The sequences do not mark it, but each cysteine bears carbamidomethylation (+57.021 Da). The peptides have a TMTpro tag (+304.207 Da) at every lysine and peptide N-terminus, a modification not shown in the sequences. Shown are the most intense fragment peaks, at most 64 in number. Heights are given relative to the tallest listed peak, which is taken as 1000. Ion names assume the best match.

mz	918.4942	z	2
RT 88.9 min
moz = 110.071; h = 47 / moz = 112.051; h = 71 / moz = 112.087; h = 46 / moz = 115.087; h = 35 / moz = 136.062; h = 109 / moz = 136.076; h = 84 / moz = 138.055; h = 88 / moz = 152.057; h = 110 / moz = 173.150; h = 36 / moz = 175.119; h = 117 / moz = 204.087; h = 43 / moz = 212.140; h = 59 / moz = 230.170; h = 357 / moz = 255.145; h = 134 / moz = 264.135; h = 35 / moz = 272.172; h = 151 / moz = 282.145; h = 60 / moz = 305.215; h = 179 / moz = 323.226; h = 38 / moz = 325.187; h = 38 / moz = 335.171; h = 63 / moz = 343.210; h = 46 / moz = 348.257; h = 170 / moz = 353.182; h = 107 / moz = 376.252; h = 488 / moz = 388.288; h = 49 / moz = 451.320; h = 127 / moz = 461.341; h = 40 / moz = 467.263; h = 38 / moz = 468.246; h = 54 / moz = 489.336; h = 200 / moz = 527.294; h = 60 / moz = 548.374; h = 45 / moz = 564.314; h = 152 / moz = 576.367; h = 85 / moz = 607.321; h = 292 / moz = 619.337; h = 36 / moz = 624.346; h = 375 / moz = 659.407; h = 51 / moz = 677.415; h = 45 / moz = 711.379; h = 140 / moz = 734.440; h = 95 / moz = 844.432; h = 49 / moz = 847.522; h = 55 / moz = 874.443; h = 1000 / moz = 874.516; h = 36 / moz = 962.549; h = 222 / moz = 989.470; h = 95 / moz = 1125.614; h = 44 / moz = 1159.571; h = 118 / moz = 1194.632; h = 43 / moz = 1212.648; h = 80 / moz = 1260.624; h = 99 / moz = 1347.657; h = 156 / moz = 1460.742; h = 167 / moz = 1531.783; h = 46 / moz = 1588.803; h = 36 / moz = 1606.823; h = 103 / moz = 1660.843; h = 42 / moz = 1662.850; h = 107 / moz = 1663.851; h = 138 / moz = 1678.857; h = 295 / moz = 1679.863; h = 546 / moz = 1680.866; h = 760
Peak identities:
imm. R-NH3	112.087
imm. Y	136.076
y1	175.119
y2-NH3	255.145
SPP-H2O internal	264.135
y2	272.172
SPP internal	282.145
whole tag	305.215
y3	343.210
a1	348.257
PPSA internal	353.182
b1	376.252
a2	461.341
b2	489.336
y5	527.294
a3	548.374
b3	576.367
y6-NH3	607.321
y6	624.346
b4-H2O	659.407
b4	677.415
y7	711.379
b5	734.440
b6	847.522
y8	874.443
b7	962.549
y9	989.470
b8	1125.614
y11	1159.571
b9-H2O	1194.632
b9	1212.648
y12	1260.624
y13	1347.657
y14	1460.742
Possible peptides: {"ALSTGLDYSPPSAPR": "confident"}
Monoisotopic mass: 1834.9750 Da
Error: -0.6 ppm
Matched intensity: 58%
Cleavages seen: 13 of 14
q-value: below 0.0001
Species: Homo sapiens
Measured neutral mass: 1834.974 Da
Order not shown by the fragments: P11-S12

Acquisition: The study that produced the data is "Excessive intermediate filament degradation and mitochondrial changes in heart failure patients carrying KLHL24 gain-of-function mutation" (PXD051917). The sample was taken from Homo sapiens. Proteins were cut into peptides with trypsin. Which instrument and fragmentation? Orbitrap Exploris 480 and HCD.